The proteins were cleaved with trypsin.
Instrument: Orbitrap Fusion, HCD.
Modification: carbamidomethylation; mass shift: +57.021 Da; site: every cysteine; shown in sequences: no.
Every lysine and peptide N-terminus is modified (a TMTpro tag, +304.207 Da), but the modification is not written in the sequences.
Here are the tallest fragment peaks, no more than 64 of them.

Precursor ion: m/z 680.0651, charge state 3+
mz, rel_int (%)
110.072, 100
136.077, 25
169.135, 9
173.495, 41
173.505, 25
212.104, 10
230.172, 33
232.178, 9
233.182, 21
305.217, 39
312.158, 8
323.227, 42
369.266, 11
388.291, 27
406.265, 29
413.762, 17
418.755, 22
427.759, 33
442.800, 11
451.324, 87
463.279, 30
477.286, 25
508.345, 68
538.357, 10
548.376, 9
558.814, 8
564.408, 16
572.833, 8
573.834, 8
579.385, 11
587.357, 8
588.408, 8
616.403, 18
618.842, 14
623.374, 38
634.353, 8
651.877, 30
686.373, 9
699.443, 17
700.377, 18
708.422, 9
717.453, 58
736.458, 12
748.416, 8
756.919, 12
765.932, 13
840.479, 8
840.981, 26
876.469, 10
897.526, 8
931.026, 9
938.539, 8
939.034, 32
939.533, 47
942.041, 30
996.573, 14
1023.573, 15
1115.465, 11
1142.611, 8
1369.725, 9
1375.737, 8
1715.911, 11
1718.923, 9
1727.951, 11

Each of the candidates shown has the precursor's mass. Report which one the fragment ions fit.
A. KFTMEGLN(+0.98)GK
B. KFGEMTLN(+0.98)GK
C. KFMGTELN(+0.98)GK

C: KFMGTELN(+0.98)GK. b and y ion matches: 9 for A, 9 for B and 11 for C.

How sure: 0.99
Fragment ions:
cleaved tag 305.217
b1^2+ 369.266
b2^2+ 442.800
y1 451.324
y2 508.345
b5^2+ 587.357
y3 623.374
b6^2+ 651.877
b7^2+ 708.422
y4 736.458
b8^2+ 765.932
y7 1023.573